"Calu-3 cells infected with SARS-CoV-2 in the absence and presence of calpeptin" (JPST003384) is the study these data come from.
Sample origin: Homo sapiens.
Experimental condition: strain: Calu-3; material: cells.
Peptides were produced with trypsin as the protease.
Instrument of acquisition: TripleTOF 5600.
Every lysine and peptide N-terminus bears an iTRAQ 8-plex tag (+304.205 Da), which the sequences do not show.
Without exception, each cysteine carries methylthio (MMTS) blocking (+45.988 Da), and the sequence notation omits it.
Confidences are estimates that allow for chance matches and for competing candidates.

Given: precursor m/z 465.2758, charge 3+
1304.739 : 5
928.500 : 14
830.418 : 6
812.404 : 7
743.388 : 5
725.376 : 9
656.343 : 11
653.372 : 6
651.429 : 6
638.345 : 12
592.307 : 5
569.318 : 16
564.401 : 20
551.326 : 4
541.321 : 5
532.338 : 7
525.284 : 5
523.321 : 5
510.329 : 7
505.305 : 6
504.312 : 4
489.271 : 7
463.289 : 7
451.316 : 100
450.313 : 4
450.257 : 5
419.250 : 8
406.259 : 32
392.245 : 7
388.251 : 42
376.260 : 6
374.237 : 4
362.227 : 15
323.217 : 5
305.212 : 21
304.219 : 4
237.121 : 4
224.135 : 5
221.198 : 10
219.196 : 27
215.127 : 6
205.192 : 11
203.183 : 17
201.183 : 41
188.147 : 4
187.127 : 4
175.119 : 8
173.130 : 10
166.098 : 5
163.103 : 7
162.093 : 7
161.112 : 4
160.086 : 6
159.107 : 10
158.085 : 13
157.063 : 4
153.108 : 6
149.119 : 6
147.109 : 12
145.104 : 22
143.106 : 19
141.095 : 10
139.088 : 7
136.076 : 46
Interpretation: TYSSSLK, secure
Calculated monoisotopic mass: 1392.8074 Da | Mass error: -1.3 ppm | Explained intensity: 39% | Bond coverage: 6 of 6 | Protein: Ladinin-1 (LAD1, O00515) | Location: 361-367 | Species: Homo sapiens | Order not fixed by the main ion series: none
Fragment annotation:
136.08 immonium Y
305.21 tag ion
406.26 b1
451.32 y1
541.32 a2
564.40 y2
569.32 b2
638.35 b3-H2O
651.43 y3
656.34 b3
725.38 b4-H2O
743.39 b4
812.40 b5-H2O
830.42 b5